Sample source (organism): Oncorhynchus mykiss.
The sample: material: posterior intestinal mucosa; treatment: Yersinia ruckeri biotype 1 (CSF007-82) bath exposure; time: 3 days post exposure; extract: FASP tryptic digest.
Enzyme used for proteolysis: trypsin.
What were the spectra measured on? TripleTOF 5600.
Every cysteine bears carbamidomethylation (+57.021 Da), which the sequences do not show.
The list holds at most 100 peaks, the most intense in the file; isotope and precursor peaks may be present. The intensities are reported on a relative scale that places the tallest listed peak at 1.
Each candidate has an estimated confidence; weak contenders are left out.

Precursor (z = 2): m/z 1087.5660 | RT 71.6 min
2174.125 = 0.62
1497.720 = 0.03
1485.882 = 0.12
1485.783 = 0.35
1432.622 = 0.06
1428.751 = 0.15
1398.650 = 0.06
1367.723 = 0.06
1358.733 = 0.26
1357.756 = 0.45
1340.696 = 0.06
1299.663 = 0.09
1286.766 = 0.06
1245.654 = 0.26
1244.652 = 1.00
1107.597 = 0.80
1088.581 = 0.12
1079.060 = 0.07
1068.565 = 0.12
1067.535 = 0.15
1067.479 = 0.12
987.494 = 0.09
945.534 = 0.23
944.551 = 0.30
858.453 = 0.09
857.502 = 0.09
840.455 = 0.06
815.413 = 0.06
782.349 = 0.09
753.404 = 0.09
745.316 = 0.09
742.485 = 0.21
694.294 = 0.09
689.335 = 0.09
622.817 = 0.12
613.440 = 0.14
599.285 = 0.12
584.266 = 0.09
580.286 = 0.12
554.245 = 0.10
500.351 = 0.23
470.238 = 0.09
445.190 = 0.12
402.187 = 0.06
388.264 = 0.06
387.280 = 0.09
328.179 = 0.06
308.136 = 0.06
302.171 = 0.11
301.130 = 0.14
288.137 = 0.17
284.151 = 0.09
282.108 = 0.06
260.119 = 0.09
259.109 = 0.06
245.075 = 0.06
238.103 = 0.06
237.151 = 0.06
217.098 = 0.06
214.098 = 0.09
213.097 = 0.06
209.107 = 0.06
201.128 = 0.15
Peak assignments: y4 at 500.351, y5 +I at 613.440, y6 +E at 742.485, y7 +D at 857.502, y8 +S at 944.551, y9 +Y at 1107.597, y10 +H at 1244.652, y11 +L at 1357.756, y12 +A at 1428.751, y13 +G at 1485.783, y17++ at 987.494, b3 +SLT at 302.171, b6 +WNS at 689.335, b10 at 1067.535, b13 +YSD at 1432.622, y11-NH3 at 1340.696, b4-H2O at 470.238, prec-NH3++ at 1079.060, prec at 2174.125, internal DE at 245.075, internal WN at 301.130, internal SDEI at 445.190, y10 isotope at 1245.654
Putative peptide: SLTWNSGALHYSDEIILVR 99%
Mods: none; Elemental formula: C98H152N26O30; Precursor error: +0.3 ppm; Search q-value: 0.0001; Order taken from the database: S1-L2, W4-S6, I16-R19